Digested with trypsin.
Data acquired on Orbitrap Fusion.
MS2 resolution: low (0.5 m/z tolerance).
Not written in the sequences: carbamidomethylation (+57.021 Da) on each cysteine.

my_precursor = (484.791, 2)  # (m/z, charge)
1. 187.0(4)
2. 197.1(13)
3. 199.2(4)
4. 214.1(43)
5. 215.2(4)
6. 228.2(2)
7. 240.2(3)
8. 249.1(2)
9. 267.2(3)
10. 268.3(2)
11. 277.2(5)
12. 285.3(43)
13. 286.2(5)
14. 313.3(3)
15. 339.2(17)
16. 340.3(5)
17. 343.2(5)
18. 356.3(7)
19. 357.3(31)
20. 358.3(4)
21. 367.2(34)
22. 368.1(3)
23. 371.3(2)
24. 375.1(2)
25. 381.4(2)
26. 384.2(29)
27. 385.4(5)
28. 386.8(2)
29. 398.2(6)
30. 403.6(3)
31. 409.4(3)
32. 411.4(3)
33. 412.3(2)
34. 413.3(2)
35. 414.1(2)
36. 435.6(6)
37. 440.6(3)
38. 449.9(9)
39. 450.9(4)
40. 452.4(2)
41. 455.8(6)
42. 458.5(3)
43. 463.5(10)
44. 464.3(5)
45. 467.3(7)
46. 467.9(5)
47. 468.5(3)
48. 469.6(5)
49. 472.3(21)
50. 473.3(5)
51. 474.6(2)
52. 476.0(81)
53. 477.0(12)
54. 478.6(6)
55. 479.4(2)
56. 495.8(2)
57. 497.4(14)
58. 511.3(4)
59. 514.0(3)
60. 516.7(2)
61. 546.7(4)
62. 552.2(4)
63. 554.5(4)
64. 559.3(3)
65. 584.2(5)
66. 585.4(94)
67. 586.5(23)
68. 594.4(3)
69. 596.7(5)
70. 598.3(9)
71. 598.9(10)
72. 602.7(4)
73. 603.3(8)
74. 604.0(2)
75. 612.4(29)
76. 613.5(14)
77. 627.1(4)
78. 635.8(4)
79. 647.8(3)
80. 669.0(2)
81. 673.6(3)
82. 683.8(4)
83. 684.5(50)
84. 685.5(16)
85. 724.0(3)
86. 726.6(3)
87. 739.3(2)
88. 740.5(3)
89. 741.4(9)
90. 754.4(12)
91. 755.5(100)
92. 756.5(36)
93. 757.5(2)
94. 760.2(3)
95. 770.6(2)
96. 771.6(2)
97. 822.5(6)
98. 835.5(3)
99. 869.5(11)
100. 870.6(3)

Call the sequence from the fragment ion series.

The neutral mass is 967.567 Da for the 2+ precursor at m/z 484.791.

For the y series, read from the C-terminus and start from water plus a proton (19.018):
y? 357.3: +338.3 = a stretch of undetermined residues
y? 472.3: +115.0 = D
y? 585.4: +113.1 = L/I
y? 684.5: +99.1 = V
y? 755.5: +71.0 = A
y? 869.5: +114.0 = N
From the end of the y ladder to the whole peptide (MH+): 99.1 = V

Start at 1.007 (a proton) and follow the b series from the N-terminus:
b2 214.1: +213.1 = a gap that could be G + R, or N + V
b3 285.3: +71.2 = A
b4 384.2: +98.9 = V
b5 497.4: +113.2 = L/I
b6 612.4: +115.0 = D
b8 822.5: +210.1 = a gap that could be L/I + P
What remains between the final b ion and the whole peptide (MH+, less water)? 128.1 = K/Q

Combined: VNAVLD{210.1}(K/Q). These steps give only the mass of each gap. Any L could be I.

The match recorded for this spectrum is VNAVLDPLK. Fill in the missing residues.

The gap of 210.1 is PL, calculated 210.137.
Its calculated mass is 967.570 Da, and the precursor gives 967.567.

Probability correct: 99%
Labelled peaks:
- y7, 755.5
- y5, 585.4
- precursor-H2O++, 476.0
- y6, 684.5
- b3, 285.3
- b2, 214.1
- y7 isotope, 756.5
- b4-NH3, 367.2
- y3, 357.3
- b4, 384.2
- b6, 612.4
- y5 isotope, 586.5
- y4, 472.3
- y3-H2O, 339.2
- y6 isotope, 685.5
- b6 isotope, 613.5
- b5, 497.4
- b2-NH3, 197.1
- y8, 869.5
- b8, 822.5
- y4 isotope, 473.3
- b4 isotope, 385.4
- y3 isotope, 358.3
- b4-NH3 isotope, 368.1
- b6-H2O, 594.4
- y8 isotope, 870.6
- b3-H2O, 267.2